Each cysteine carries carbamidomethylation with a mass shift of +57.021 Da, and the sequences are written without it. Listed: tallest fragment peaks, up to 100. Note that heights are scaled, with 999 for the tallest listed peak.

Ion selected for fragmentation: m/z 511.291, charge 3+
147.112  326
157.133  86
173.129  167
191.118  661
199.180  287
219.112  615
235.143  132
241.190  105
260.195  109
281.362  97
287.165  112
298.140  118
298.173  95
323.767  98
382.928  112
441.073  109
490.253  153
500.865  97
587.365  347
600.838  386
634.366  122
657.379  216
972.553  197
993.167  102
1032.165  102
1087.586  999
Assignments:
- 147.112: y1
- 587.365: y5
- 972.553: y9
- 1087.586: y10
- 600.838: y11 2+
- 657.379: y12 2+
- 219.112: b2
- 191.118: a2
Proposed sequence: FAIIDSANIANRVK (90%)
Modified residues: none
Calculated monoisotopic mass: 1530.8518 Da
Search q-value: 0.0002
Neutral mass: 1530.851 Da

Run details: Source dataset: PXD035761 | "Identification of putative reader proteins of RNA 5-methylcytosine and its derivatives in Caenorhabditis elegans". The sample was sourced from Caenorhabditis elegans. Sample conditions: material: whole worm lysate, RNA bait pulldown; time: gravid adult; medium: NGM plates with E. coli HB101. Protease used: trypsin. Note that the instrument was Q Exactive. Where isotope peaks gave a fragment's charge, it was converted to its singly charged m/z.